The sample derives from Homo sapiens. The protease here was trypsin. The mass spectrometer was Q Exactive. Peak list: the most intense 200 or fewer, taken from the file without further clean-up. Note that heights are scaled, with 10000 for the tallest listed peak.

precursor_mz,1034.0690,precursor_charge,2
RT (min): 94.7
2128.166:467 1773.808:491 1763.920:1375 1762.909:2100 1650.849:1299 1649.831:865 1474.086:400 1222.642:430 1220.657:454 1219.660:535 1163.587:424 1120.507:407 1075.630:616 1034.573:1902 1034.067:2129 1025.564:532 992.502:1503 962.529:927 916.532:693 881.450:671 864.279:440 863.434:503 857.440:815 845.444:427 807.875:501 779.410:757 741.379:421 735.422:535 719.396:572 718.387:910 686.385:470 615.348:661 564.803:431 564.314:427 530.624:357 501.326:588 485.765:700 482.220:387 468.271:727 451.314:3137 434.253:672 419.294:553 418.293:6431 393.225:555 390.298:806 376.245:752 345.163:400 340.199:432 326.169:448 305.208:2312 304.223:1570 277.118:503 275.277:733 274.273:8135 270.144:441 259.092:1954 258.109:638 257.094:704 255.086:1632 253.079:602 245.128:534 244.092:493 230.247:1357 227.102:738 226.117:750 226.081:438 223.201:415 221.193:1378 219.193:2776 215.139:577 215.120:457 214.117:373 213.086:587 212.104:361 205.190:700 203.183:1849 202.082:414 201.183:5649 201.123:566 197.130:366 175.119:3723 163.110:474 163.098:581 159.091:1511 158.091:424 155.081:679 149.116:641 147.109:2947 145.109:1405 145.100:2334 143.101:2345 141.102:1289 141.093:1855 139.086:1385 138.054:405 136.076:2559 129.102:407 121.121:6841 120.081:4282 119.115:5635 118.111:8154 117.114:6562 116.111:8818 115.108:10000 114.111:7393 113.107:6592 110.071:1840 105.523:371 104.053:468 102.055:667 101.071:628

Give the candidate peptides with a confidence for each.
[+304.2054]-LTESLNIFETIVNNR 99%

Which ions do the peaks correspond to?
imm(E) (102.055), reporter ion (113.107), reporter ion (114.111), reporter ion (115.108), reporter ion (116.111), reporter ion (117.114), reporter ion (118.111), reporter ion (119.115), reporter ion (121.121), y1-NH3 (158.091), y1 (175.119), whole tag (305.208), a1 (390.298), b1 (418.293), b1 isotope (419.294), b2-H2O (501.326), y5 (615.348), b4 (735.422), y7 (845.444), b6 (962.529), y8 (992.502), parent-NH3++ (1025.564), parent++ (1034.067), parent++ isotope (1034.573), b7 (1075.630), y10 (1219.660), y10 isotope (1220.657), y14 (1649.831)

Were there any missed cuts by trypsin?
None.

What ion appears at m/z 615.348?
m/z 615.348 is due to y5, that is, the last 5 residues (IVNNR), charge 1+.

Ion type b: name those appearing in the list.
b1, b4, b6 and b7.

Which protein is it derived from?
Guanine nucleotide-binding protein subunit alpha-13 (GNA13, Q14344), residues 265 to 279.